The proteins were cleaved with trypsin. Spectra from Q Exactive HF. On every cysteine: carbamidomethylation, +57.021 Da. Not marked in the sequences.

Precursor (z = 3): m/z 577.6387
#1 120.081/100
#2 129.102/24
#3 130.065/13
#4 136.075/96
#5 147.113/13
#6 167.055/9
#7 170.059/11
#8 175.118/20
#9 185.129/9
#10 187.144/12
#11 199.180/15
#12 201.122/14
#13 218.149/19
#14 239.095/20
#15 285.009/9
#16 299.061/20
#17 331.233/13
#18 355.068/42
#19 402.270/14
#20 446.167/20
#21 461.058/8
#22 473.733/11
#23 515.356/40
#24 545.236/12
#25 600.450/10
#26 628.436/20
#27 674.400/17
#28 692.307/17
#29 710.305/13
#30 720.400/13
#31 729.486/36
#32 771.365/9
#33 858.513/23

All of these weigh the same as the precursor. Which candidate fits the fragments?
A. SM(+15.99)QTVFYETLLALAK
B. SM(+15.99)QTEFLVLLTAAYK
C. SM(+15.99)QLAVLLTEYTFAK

A, i.e. SM(+15.99)QTVFYETLLALAK. Totals of matched b and y ions: 9 for A, 1 for B and 2 for C.

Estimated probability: 99%
Assignments:
| m/z | ion |
|---|---|
| 147.113 | y1+ |
| 218.149 | y2+ |
| 331.233 | y3+ |
| 402.270 | y4+ |
| 515.356 | y5+ |
| 628.436 | y6+ |
| 729.486 | y7+ |
| 858.513 | y8+ |
| 710.305 | b6+ |
| 129.102 | y1-H2O+ |
| 201.122 | y2-NH3+ |
| 446.167 | b4-H2O+ |
| 545.236 | b5-H2O+ |
| 692.307 | b6-H2O+ |
| 185.129 | int(LA) |
| 120.081 | imm F |
| 136.075 | imm Y |